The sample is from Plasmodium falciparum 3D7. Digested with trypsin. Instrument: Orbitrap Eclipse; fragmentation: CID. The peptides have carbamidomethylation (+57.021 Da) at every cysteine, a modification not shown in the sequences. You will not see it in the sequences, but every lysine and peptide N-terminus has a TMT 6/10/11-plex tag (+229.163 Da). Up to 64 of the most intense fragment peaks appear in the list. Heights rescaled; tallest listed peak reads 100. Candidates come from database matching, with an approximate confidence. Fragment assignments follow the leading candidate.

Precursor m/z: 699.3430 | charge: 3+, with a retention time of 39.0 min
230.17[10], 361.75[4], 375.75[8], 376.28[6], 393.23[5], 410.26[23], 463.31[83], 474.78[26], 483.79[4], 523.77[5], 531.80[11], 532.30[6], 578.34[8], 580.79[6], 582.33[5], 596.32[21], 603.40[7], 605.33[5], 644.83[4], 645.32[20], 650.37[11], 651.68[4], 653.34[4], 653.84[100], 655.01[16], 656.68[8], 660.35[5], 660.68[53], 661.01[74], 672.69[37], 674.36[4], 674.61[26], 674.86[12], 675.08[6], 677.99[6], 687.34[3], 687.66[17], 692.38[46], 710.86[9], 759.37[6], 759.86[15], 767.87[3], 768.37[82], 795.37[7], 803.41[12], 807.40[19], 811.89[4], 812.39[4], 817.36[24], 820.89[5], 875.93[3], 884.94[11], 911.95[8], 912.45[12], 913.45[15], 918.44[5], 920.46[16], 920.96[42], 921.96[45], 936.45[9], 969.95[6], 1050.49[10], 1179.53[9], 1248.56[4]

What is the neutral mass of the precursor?
2095.007 Da, found by subtracting 1.00728 from the m/z and multiplying the difference by 3.

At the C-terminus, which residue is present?
Lysine (K)

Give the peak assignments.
[(376.28, "y1"), (463.31, "y2"), (578.34, "y3"), (692.38, "y4"), (807.40, "y5"), (936.45, "y6"), (1050.49, "y7"), (1179.53, "y8"), (393.23, "b1"), (375.75, "b2²⁺"), (523.77, "b4²⁺"), (580.79, "b5²⁺"), (817.36, "b9²⁺"), (674.36, "y4-H2O"), (918.44, "y6-H2O"), (1248.56, "y9-H3PO4"), (803.41, "y10-H3PO4²⁺"), (410.26, "b3-H3PO4²⁺"), (474.78, "b4-H3PO4²⁺"), (531.80, "b5-H3PO4²⁺"), (596.32, "b6-H3PO4²⁺"), (653.84, "b7-H3PO4²⁺"), (710.86, "b8-H3PO4²⁺"), (768.37, "b9-H3PO4²⁺"), (811.89, "b10-H3PO4²⁺"), (230.17, "cleaved tag"), (812.39, "b10-H3PO4²⁺ 13C")]

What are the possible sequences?
  YKS[Phospho]ENEDNDSK (confident)

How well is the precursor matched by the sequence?
Theoretical m/z 699.3433; mass error -0.4 ppm.

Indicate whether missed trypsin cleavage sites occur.
1 missed: after K2.

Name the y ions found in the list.
y1, y2, y3, y4, y5, y6, y7 and y8.

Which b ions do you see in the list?
b1, b2, b4, b5 and b9.